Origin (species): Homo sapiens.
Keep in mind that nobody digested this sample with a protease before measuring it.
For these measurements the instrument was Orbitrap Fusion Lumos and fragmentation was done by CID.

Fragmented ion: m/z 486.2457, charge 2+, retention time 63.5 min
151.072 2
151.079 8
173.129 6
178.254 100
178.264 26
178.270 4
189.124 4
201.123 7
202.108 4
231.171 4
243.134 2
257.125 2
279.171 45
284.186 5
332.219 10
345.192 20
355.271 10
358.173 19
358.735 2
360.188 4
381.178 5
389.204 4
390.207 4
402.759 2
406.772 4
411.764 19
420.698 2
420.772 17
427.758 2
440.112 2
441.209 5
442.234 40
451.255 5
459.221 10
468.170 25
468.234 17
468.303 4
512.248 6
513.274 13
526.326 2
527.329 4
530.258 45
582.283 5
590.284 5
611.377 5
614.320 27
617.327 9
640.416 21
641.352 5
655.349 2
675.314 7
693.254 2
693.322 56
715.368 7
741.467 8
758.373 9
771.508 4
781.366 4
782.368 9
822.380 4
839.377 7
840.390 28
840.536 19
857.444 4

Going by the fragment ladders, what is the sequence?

Given a precursor m/z of 486.2457 and a charge of 2+, the neutral mass equals 970.477 Da.

Take water plus a proton (19.018) as the start and read the y series from the C-terminus:
y2 279.171: +260.153 = a gap (could be F + L/I, in either order)
y3 442.234: +163.063 = Y
y4 513.274: +71.040 = A
y5 614.320: +101.046 = T
y6 715.368: +101.048 = T
End of the y ladder to MH+: 256.12 = a gap consistent with Q + Q

b ions read from the N-terminal end; the starting point is a proton (1.007):
b? 257.125: +256.118 = a gap consistent with Q + Q
b? 358.173: +101.048 = T
b? 459.221: +101.048 = T
b? 530.258: +71.037 = A
b? 693.322: +163.064 = Y
b? 840.390: +147.068 = F
Remainder from the last b ion to MH+ minus water: 113.08 = L/I

The steps fix <256.118>TTAYFL, where a mass stands for residues that they leave open. Read L as L or I.

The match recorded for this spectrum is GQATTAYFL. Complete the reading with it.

Gap 256.118 -> GQA (256.117)
Its calculated mass is 970.476 Da, and the precursor gives 970.477.

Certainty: 0.99
Marked peaks: 279.171 (y2+ +FL); 442.234 (y3+ +Y); 513.274 (y4+ +A); 614.320 (y5+ +T); 715.368 (y6+ +T); 257.125 (b3+ +GQA); 358.173 (b4+ +T); 459.221 (b5+ +T); 530.258 (b6+ +A); 693.322 (b7+ +Y); 840.390 (b8+ +F); 441.209 (b5-H2O+); 512.248 (b6-H2O+); 675.314 (b7-H2O+); 822.380 (b8-H2O+)